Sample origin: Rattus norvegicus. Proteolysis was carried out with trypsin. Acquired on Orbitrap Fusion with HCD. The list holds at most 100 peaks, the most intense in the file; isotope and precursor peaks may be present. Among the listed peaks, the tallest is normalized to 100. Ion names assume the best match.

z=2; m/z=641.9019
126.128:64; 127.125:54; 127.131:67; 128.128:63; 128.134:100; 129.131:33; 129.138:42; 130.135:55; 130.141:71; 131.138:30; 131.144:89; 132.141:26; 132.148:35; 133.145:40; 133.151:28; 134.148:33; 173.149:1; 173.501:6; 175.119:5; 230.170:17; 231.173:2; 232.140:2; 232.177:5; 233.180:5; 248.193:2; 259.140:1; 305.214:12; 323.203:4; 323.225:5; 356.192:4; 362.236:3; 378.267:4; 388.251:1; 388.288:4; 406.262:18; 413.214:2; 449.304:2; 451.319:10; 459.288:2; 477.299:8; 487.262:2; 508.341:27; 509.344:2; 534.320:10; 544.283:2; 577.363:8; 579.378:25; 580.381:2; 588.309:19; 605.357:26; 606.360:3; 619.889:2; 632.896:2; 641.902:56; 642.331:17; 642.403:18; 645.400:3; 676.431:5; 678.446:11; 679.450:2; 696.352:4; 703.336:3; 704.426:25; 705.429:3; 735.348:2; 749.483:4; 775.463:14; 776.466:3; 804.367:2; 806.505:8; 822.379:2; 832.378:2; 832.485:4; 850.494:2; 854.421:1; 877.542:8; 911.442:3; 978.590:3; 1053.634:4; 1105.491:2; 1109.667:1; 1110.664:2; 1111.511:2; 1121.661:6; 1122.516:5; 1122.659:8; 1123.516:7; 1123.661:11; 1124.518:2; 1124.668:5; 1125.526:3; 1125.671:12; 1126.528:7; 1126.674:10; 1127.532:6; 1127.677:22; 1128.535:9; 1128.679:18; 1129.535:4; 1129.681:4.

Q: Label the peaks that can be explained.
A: 128.13 is reporter | 131.14 is reporter | 130.14 is reporter | 127.13 is reporter | 126.13 is reporter | 128.13 is reporter | 641.90 is p++ | 130.14 is reporter | 127.13 is reporter | 129.14 is reporter | 133.15 is reporter | 132.15 is reporter | 134.15 is reporter | 129.13 is reporter | 131.14 is reporter | 133.15 is reporter | 508.34 is y2+ | 605.36 is b4+ | 132.14 is reporter | 704.43 is b5+ | 579.38 is y3+ | 642.40 is p++ M+1 | 406.26 is b1+ | 775.46 is b6+ | 305.21 is cleaved tag | 678.45 is y4+ | 451.32 is y1+ | 534.32 is b3+ | 877.54 is y7+ | 477.30 is b2+ | 577.36 is a4+ | 806.51 is y6+ | 676.43 is a5+ | 832.49 is b7+ | 378.27 is a1+ | 749.48 is y5+ | 606.36 is b4+ M+1 | 705.43 is b5+ M+1 | 776.47 is b6+ M+1 | 509.34 is y2+ M+1 | 580.38 is y3+ M+1 | 449.30 is a2+ | 632.90 is p-H2O++ | 459.29 is b2-H2O+ | 679.45 is y4+ M+1

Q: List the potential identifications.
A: (+304.21)-TAGAVAGK(+304.21)
Certainty: firm
Close rivals: nothing close
Looks chimeric with: (+304.21)-FEDTGGPTR (2+, m/z 642.33): 175.12 is y1+ | 487.26 is y5+ | 588.31 is y6+ | 696.35 is b3+ | 703.34 is y7+ | 832.38 is y8+ | 854.42 is b5+ | 911.44 is b6+